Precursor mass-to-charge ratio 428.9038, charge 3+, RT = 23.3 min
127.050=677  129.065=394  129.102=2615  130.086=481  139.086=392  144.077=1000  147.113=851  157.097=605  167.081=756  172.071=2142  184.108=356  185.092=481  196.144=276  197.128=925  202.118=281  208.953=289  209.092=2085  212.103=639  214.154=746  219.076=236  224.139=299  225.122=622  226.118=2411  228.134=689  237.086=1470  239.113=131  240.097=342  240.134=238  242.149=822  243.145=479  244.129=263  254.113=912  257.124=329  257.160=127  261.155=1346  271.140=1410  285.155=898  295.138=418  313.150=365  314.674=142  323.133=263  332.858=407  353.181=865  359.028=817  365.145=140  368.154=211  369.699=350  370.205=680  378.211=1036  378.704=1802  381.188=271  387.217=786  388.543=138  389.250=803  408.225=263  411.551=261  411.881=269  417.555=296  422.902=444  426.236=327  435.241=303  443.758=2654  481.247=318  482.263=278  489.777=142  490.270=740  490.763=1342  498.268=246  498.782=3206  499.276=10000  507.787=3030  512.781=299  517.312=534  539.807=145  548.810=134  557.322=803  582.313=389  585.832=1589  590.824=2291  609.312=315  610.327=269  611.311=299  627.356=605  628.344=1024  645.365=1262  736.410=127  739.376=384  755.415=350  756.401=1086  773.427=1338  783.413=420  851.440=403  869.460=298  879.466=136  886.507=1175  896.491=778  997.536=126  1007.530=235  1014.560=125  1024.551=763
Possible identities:
1. NGVQLQQQKNK (99%)
Chemical formula: C53H93N19O18 | Calculated mass: 1283.6946 Da | Precursor error: -3.9 ppm | Explained intensity: 59% | Bonds covered: 10 of 10 | Protein match: Syncoilin (SYNC, Q9H7C4) | Residues: 426-436 | Organism: Homo sapiens | Neutral mass: 1283.690 Da | Residues the ladder does not order: none
Annotation: 147.113 = y1 | 261.155 = y2 | 389.250 = y3 | 517.312 = y4 | 645.365 = y5 | 773.427 = y6 | 387.217 = y6^2 | 886.507 = y7 | 443.758 = y7^2 | 1014.560 = y8 | 507.787 = y8^2 | 557.322 = y9^2 | 585.832 = y10^2 | 172.071 = b2 | 271.140 = b3 | 1024.551 = b9 | 512.781 = b9^2 | 129.102 = y1-18 | 130.086 = y1-17 | 244.129 = y2-17 | 628.344 = y5-17 | 314.674 = y5-17^2 | 756.401 = y6-17 | 378.704 = y6-17^2 | 435.241 = y7-17^2 | 997.536 = y8-17 | 499.276 = y8-17^2 | 548.810 = y9-17^2 | 254.113 = b3-17 | 381.188 = b4-18 | 1007.530 = b9-17 | 144.077 = a2 | 243.145 = a3 | 422.902 = precursor-18^3 | 157.097 = internal-GV | 214.154 = internal-QL-28 | 228.134 = internal-VQ | 242.149 = internal-QL | 257.124 = internal-QQ | 257.160 = internal-QK | 285.155 = internal-GVQ | 370.205 = internal-QLQ | 498.268 = internal-QLQQ

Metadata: Species: Homo sapiens. Protein cleavage by trypsin. MS2 fragmentation method: HCD.